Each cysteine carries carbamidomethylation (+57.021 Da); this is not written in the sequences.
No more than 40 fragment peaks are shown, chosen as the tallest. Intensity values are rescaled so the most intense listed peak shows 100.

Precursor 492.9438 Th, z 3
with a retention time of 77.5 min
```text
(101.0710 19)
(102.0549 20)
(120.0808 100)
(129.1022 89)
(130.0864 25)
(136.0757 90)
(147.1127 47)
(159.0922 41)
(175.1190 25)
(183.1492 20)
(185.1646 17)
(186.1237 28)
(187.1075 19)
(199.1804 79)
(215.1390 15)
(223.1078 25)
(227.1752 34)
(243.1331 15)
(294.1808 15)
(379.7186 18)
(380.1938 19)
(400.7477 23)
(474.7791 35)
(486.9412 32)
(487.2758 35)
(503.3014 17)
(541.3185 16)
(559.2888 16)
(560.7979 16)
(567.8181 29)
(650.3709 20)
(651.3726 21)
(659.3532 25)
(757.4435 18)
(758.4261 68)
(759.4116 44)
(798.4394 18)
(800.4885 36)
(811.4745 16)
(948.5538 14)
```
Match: QTLWGGDKIIAFK (probable)
Mods: none
Formula: C70H109N17O18
Bond coverage: 4 of 12
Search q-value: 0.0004
Observed mass: 1475.810 Da
Fragment assignments: 101.0710 is a1 | 120.0808 is imm(F) | 129.1022 is y1-18 | 130.0864 is y1-17 | 147.1127 is y1 | 159.0922 is imm(W) | 294.1808 is y2 | 474.7791 is y9(2+) | 486.9412 is precursor-18(3+) | 487.2758 is precursor-18(3+) 13C | 567.8181 is y10(2+) | 948.5538 is y9

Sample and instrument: Protease for the digest: trypsin. The measurements used Orbitrap Exploris 480 as the mass spectrometer and HCD for fragmentation.